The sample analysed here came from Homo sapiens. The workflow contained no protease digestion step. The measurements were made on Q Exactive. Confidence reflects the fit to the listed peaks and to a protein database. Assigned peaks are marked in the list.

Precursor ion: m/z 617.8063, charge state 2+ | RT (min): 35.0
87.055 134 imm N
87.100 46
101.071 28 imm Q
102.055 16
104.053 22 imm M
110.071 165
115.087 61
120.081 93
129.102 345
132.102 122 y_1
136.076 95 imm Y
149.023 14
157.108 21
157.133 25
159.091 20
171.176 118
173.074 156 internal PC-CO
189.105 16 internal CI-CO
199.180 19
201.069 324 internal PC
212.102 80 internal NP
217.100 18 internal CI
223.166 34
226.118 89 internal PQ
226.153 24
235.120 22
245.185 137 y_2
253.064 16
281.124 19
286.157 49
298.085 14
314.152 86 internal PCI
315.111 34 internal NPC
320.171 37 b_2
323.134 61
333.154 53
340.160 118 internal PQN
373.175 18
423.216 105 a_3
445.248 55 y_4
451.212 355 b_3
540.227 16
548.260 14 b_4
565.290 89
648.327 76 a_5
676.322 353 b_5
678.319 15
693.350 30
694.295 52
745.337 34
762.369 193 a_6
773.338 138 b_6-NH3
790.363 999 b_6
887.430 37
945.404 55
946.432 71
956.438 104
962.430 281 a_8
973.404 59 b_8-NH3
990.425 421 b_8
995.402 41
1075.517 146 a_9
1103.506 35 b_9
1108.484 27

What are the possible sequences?
RYMPQNPCII, 0.99

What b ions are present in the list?
b2, b3, b4, b5, b6, b8 and b9.

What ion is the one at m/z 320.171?
mz=320.171; ion=b_2; description=the first 2 residues (RY), charge 1+

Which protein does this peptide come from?
Histone-binding protein RBBP4 (RBBP4, Q09028), residues 131 to 140.

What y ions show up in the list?
y1, y2 and y4.